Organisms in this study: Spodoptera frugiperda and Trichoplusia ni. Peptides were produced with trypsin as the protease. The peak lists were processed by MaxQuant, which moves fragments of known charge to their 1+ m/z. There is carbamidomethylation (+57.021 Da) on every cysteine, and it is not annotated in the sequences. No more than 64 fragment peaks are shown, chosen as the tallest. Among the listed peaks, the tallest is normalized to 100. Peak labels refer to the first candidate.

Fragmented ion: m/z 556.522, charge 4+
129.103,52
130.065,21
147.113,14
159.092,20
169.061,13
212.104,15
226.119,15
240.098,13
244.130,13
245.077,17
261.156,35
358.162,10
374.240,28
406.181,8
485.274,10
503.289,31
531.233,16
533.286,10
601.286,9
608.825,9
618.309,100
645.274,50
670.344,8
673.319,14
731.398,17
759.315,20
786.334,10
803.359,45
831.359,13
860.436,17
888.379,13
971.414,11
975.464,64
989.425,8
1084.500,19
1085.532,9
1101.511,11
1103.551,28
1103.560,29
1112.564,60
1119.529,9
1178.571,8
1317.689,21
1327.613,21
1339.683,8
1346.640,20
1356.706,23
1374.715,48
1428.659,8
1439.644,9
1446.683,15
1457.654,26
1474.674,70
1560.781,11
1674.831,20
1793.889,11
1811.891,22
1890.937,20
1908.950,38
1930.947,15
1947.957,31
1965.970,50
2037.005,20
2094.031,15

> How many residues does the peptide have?
Residues: 20.

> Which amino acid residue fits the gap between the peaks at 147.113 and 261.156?
Gap of 114.043 observed, consistent with residue mass 114.043 for asparagine (N).

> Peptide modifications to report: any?
No, none.

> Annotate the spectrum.
147.113 y1 +K | 261.156 y2 +N | 374.240 y3 +L | 618.309 y5 +DE | 731.398 y6 +I | 860.436 y7 +E | 975.464 y8 +D | 1103.560 y9 +K | 608.825 y10²⁺ +L | 1317.689 y11 +T | 1374.715 y12 +G | 1560.781 y13 +W | 1674.831 y14 +N | 1811.891 y15 +H | 1908.950 y16 +P | 1965.970 y17 +G | 2037.005 y18 +A | 2094.031 y19 +G | 129.103 y1-H2O | 244.130 y2-NH3 | 485.274 y4-H2O | 601.286 y5-NH3 | 1356.706 y12-H2O | 1793.889 y15-H2O | 1890.937 y16-H2O | 1947.957 y17-H2O | 169.061 b2-H2O | 240.098 b3-H2O | 531.233 b6-H2O | 645.274 b7-H2O | 831.359 b8-H2O | 888.379 b9-H2O | 989.425 b10-H2O | 673.319 b13-H2O²⁺ | 1474.674 b14-H2O | 226.119 internal AGP | 245.077 internal DE | 358.162 internal DEI | 406.181 internal GPHN | 159.092 W immonium

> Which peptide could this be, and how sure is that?
EGAGPHNWGTLKDEIDELNK (confident, 99%)

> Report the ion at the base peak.
At m/z 618.309: y5, corresponding to the last 5 residues (DELNK), charge 1+.

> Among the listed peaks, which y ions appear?
y1, y2, y3, y5, y6, y7, y8, y9, y10, y11, y12, y13, y14, y15, y16, y17, y18 and y19.